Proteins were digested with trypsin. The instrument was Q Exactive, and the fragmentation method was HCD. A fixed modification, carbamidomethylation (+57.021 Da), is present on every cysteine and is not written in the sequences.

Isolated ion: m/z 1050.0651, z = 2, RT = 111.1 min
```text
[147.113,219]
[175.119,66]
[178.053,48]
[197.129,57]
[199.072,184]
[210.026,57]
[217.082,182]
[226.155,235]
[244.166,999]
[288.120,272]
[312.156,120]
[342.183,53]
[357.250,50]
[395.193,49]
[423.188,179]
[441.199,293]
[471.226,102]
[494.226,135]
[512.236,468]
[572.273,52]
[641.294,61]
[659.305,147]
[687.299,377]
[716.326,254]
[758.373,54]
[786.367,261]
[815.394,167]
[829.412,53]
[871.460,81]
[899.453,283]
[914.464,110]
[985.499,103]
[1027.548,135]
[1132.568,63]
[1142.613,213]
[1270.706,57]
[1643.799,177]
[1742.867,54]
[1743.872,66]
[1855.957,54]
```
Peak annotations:
  147.113 y1
  244.166 y2
  357.250 y3
  1142.613 y10
  1270.706 y11
  312.156 b3
  441.199 b4
  512.236 b5
  659.305 b6
  716.326 b7
  829.412 b8
  1643.799 b15
  1742.867 b16
  1855.957 b17
  226.155 y2-H2O
  1027.548 y9-H2O
  423.188 b4-H2O
  494.226 b5-H2O
  641.294 b6-H2O
  197.129 a2
  199.072 SE-H2O internal
  217.082 SE internal
  288.120 SEA internal
  342.183 PPF internal
  471.226 PPFE internal
  572.273 PPFET internal
  687.299 PPFETD internal
  1743.872 b16 13C
First choice: (-17.03)-QISEAFGIKPPFETDVIPK
Conf.: 0.99
Alternative assignments: none found
Molecular formula: C99H151N21O29; Mass error: +8.1 ppm; Share of listed intensity explained: 80%; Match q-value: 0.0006; Neutral mass: 2098.116 Da